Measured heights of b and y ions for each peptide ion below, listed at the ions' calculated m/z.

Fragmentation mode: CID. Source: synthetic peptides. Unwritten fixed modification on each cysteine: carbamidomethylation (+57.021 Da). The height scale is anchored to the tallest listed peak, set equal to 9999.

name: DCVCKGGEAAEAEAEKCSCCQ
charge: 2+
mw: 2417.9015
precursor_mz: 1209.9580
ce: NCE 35
MZ: [375.1333, 467.1377, 535.1639, 554.1697, 663.2589, 689.2741, 714.2004, 720.2803, 721.7709, 777.3018, 789.3140, 842.2953, 878.8322, 906.3444, 933.3768, 942.8797, 971.3380, 977.3815, 1022.8950, 1042.3751, 1048.4187, 1056.9081, 1072.4292, 1136.9235, 1152.4446, 1171.4176, 1177.4612, 1242.4547, 1248.4983, 1371.4973, 1377.5409, 1442.5344, 1448.5780, 1513.5715, 1577.6206, 1642.6141, 1699.6356, 1705.7156, 1756.6571, 1865.7462, 1884.7521, 1952.7783]
int: [200, 400, 500, 400, 200, 200, 1500, 500, 200, 400, 100, 3701, 400, 1300, 600, 600, 1899, 1300, 2099, 4199, 1300, 400, 1500, 800, 9999, 1899, 1899, 3501, 900, 1899, 1899, 1899, 900, 2400, 1800, 400, 800, 1500, 3300, 200, 300, 200]
label: ["b_3", "y_3", "b_4", "y_4", "b_5", "b_13(2+)", "y_5", "b_6", "y_12(2+)", "b_7", "b_15(2+)", "y_6", "y_16(2+)", "b_8", "b_17(2+)", "y_17(2+)", "y_7", "b_9", "y_18(2+)", "y_8", "b_10", "b_19(2+)", "y_19(2+)", "b_20(2+)", "y_20(2+)", "y_9", "b_11", "y_10", "b_12", "y_11", "b_13", "y_12", "b_14", "y_13", "b_15", "y_14", "y_15", "b_16", "y_16", "b_17", "y_17", "b_18"]

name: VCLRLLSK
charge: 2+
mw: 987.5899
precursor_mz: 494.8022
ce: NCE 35
MZ: [147.1128, 230.6601, 234.1448, 260.1064, 321.6914, 347.2289, 365.2527, 373.1904, 378.2335, 421.7495, 445.2680, 460.3130, 529.2915, 616.4141, 642.3755, 729.4981, 755.4597, 842.4917, 889.5288]
int: [889, 222, 3667, 3667, 222, 666, 1222, 1222, 778, 555, 6113, 1444, 1222, 3222, 1888, 9110, 9999, 7001, 1555]
label: ["y_1", "y_4(2+)", "y_2", "b_2", "b_5(2+)", "y_3", "y_6(2+)", "b_3", "b_6(2+)", "b_7(2+)", "y_7(2+)", "y_4", "b_4", "y_5", "b_5", "y_6", "b_6", "b_7", "y_7"]

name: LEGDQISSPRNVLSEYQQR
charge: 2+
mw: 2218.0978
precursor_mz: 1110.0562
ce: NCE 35
MZ: [594.2994, 695.3653, 723.3420, 738.8813, 782.3973, 810.3741, 894.9418, 902.9686, 923.4581, 960.4821, 988.9929, 1022.5266, 1053.5142, 1083.5430, 1136.5695, 1197.5858, 1296.6543, 1389.7234, 1409.7383, 1625.8130]
int: [1100, 400, 200, 200, 200, 400, 1899, 9999, 500, 200, 4499, 300, 100, 400, 400, 100, 100, 100, 300, 600]
label: ["y_4", "y_11(2+)", "y_5", "y_12(2+)", "y_13(2+)", "y_6", "b_16(2+)", "y_15(2+)", "y_7", "y_16(2+)", "y_17(2+)", "y_8", "y_18(2+)", "b_10", "y_9", "b_11", "b_12", "y_11", "b_13", "b_15"]

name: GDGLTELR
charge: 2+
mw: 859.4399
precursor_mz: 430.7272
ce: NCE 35
MZ: [173.0557, 175.1190, 230.0771, 288.2030, 316.1923, 343.1612, 344.7030, 402.2165, 417.2456, 444.2089, 518.2933, 573.2515, 631.3774, 686.3356, 688.3988]
int: [400, 300, 300, 700, 300, 2099, 200, 200, 1600, 400, 9999, 200, 300, 200, 1100]
label: ["b_2", "y_1", "b_3", "y_2", "y_5(2+)", "b_4", "y_6(2+)", "y_7(2+)", "y_3", "b_5", "y_4", "b_6", "y_5", "b_7", "y_6"]

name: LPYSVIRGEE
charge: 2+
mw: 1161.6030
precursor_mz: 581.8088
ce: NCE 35
MZ: [211.1441, 334.1245, 374.2074, 395.2087, 415.2502, 443.7609, 461.2395, 476.7404, 490.2256, 508.2822, 525.2667, 560.3079, 603.3097, 673.3920, 702.3781, 789.4101, 829.4930, 952.4734, 1015.5571, 1049.5262]
int: [500, 100, 600, 100, 300, 300, 300, 1000, 1100, 1700, 9999, 700, 2600, 300, 1300, 3100, 500, 2500, 400, 500]
label: ["b_2", "y_3", "b_3", "y_7(2+)", "b_7(2+)", "b_8(2+)", "b_4", "y_8(2+)", "y_4", "b_9(2+)", "y_9(2+)", "b_5", "y_5", "b_6", "y_6", "y_7", "b_7", "y_8", "b_9", "y_9"]

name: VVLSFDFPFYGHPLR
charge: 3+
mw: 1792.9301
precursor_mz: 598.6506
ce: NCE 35
MZ: [199.1441, 312.2282, 399.2602, 493.7640, 567.2982, 624.8116, 698.3458, 742.3995, 798.4039, 847.9381]
int: [600, 200, 100, 200, 400, 800, 1300, 2900, 9999, 200]
label: ["b_2", "b_3", "b_4", "y_8(2+)", "y_9(2+)", "y_10(2+)", "y_11(2+)", "y_6", "y_13(2+)", "y_14(2+)"]

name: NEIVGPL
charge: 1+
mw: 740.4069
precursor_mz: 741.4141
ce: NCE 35
MZ: [229.1547, 244.0928, 286.1761, 357.1768, 385.2445, 456.2453, 498.3286, 513.2667, 610.3195, 627.3712]
int: [2099, 1700, 1100, 9799, 6298, 9999, 3100, 7797, 500, 300]
label: ["y_2", "b_2", "y_3", "b_3", "y_4", "b_4", "y_5", "b_5", "b_6", "y_6"]

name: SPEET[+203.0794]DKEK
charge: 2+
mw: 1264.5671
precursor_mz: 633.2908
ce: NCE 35
MZ: [260.1423, 276.1554, 314.1347, 404.2504, 443.1772, 476.7271, 495.7167, 519.2773, 541.2484, 560.2380, 589.7748, 747.3043, 823.4044, 862.3312, 952.4470, 990.4262, 1081.4895, 1119.4688]
int: [100, 1000, 1999, 9999, 2700, 700, 300, 1200, 6298, 300, 6699, 200, 4599, 3100, 5297, 400, 1999, 1400]
label: ["y_4(2+)", "y_2", "b_3", "y_3", "b_4", "y_6(2+)", "b_7(2+)", "y_4", "y_7(2+)", "b_8(2+)", "y_8(2+)", "b_5", "y_5", "b_6", "y_6", "b_7", "y_7", "b_8"]

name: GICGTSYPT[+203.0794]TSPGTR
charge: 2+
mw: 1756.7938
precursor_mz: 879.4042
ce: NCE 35
MZ: [331.1435, 388.1649, 430.2408, 461.7274, 489.2126, 517.2729, 576.2446, 618.3206, 635.3015, 685.8253, 714.3361, 739.3079, 794.3514, 836.3607, 850.8934, 922.4476, 1019.5004, 1140.4878, 1182.5637, 1241.5354, 1269.5957, 1328.5675, 1370.6434, 1427.6649]
int: [1000, 200, 5898, 300, 1600, 5400, 1999, 900, 100, 1300, 200, 9198, 2300, 400, 300, 100, 9999, 100, 2800, 400, 1200, 300, 400, 400]
label: ["b_3", "b_4", "y_4", "y_7(2+)", "b_5", "y_5", "b_6", "y_6", "y_10(2+)", "y_11(2+)", "y_12(2+)", "b_7", "y_13(2+)", "b_8", "y_14(2+)", "y_7", "y_8", "b_9", "y_9", "b_10", "y_10", "b_11", "y_11", "y_12"]

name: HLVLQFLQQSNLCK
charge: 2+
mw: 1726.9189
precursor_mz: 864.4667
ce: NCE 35
MZ: [251.1503, 307.1435, 350.2187, 420.2275, 426.2605, 439.2134, 463.3027, 490.2898, 534.2704, 554.3191, 569.2897, 591.3613, 597.8351, 621.3025, 633.3190, 654.8566, 689.8610, 711.3986, 738.4297, 739.3952, 749.3610, 791.4139, 795.9373, 851.5138, 877.4196, 979.5724, 990.5037, 1107.6310, 1137.5721, 1194.6630, 1265.6307, 1308.7059, 1378.7147, 1421.7899, 1477.7832, 1581.8206, 1590.8672]
int: [2199, 1800, 2400, 1600, 200, 100, 3100, 400, 2400, 1200, 300, 4499, 100, 5297, 200, 400, 400, 1400, 5400, 2099, 3501, 1100, 2099, 6899, 3300, 5497, 5698, 4499, 9799, 3701, 6699, 1700, 8900, 4299, 9999, 1400, 1000]
label: ["b_2", "y_2", "b_3", "y_3", "b_7(2+)", "y_7(2+)", "b_4", "b_8(2+)", "y_4", "b_9(2+)", "y_9(2+)", "b_5", "b_10(2+)", "y_5", "y_10(2+)", "b_11(2+)", "y_11(2+)", "b_12(2+)", "b_6", "y_12(2+)", "y_6", "b_13(2+)", "y_13(2+)", "b_7", "y_7", "b_8", "y_8", "b_9", "y_9", "b_10", "y_10", "b_11", "y_11", "b_12", "y_12", "b_13", "y_13"]

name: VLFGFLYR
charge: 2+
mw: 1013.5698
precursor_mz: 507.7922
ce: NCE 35
MZ: [213.1598, 338.1823, 360.2282, 401.7159, 417.2496, 451.2664, 458.2580, 564.3181, 598.3348, 655.3562, 677.4021, 802.4246, 840.4655, 915.5087]
int: [2400, 600, 600, 1700, 400, 700, 200, 400, 800, 2099, 400, 9999, 200, 200]
label: ["b_2", "y_2", "b_3", "y_6(2+)", "b_4", "y_3", "y_7(2+)", "b_5", "y_4", "y_5", "b_6", "y_6", "b_7", "y_7"]

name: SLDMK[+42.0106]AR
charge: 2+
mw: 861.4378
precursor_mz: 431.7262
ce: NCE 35
MZ: [175.1190, 201.1234, 246.1561, 316.1503, 331.6682, 388.2102, 416.2616, 447.1908, 547.3021, 617.2963, 662.3290, 688.3334]
int: [200, 2600, 900, 1200, 700, 300, 1200, 200, 1400, 500, 9999, 300]
label: ["y_1", "b_2", "y_2", "b_3", "y_5(2+)", "y_6(2+)", "y_3", "b_4", "y_4", "b_5", "y_5", "b_6"]

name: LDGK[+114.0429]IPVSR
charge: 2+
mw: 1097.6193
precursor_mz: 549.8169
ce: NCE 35
MZ: [175.1190, 229.1183, 262.1510, 361.2194, 407.2507, 435.7614, 458.2722, 493.2749, 528.2776, 571.3562, 641.3617, 813.4941, 837.4828, 870.5156, 924.5149]
int: [100, 200, 700, 200, 300, 3999, 9999, 2400, 1999, 3000, 5097, 100, 400, 600, 200]
label: ["y_1", "b_2", "y_2", "y_3", "y_6(2+)", "y_7(2+)", "y_4", "y_8(2+)", "b_4", "y_5", "b_5", "y_6", "b_7", "y_7", "b_8"]